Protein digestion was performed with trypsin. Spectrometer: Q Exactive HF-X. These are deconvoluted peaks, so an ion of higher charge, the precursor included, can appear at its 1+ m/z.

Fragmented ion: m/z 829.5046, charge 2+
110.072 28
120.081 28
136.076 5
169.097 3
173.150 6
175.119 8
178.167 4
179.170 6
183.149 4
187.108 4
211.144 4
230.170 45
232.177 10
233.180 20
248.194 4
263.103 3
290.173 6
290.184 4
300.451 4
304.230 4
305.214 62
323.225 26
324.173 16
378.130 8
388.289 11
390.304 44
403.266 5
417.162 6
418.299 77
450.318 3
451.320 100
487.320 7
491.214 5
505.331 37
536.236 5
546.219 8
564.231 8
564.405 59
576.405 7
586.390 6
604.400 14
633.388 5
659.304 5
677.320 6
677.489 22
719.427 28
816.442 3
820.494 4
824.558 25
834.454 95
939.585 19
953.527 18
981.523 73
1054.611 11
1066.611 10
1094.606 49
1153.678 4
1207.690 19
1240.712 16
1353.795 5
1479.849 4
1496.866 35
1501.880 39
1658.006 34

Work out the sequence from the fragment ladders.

Precursor m/z 829.5046 at 2+ works out to 1656.995 Da neutral mass.

y-ion ladder, read starting at the C-terminus, from H2O plus a proton (19.018):
y1 451.320: +432.302 = K(+304.21)
y2 564.405: +113.085 = L/I
y3 677.489: +113.084 = L/I
y4 824.558: +147.069 = F
y5 939.585: +115.027 = D
y6 1054.611: +115.026 = tentatively D
y7 1153.678: +99.067 = V
y8 1240.712: +87.034 = S
Between the last y ion and the whole peptide (MH+): 417.29 = L/I with the terminal +304.21

b series read N-terminus first; origin at a proton (1.007):
b1 418.299: +417.292 = L/I with the terminal +304.21
b2 505.331: +87.032 = S
b3 604.400: +99.069 = V
b4 719.427: +115.027 = tentatively D
b5 834.454: +115.027 = D
b6 981.523: +147.069 = F
b7 1094.606: +113.083 = L/I
b8 1207.690: +113.084 = L/I
Last b ion to whole peptide (MH+, less water): 432.30 = K(+304.21)

Sequence with mass gaps: [TMTpro]-LSV[115.027]DFLLK[TMTpro]. I and L are not distinguished.

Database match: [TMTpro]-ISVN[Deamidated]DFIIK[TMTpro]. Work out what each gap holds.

115.027: N[Deamidated], 115.027 by calculation
Peptide mass: 1656.995 Da (calculated).

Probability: 0.99
Assignments:
451.320,y_1
834.454,b_5
418.299,b_1
981.523,b_6
305.214,cleaved tag
564.405,y_2
1094.606,b_7
390.304,a_1
505.331,b_2
1658.006,p
719.427,b_4
120.081,F immonium
824.558,y_4
677.489,y_3
939.585,y_5
1207.690,b_8
953.527,a_6
1240.712,y_8
604.400,b_3
1054.611,y_6
1066.611,a_7
378.130,internal-N[Deamidated]DF
576.405,a_3
487.320,b_2-H2O
586.390,b_3-H2O
417.162,internal-SVN[Deamidated]D
491.214,internal-N[Deamidated]DFI
1153.678,y_7
820.494,p-H2O(2+)
187.108,internal-SV
169.097,internal-SV-H2O
816.442,b_5-H2O
263.103,internal-DF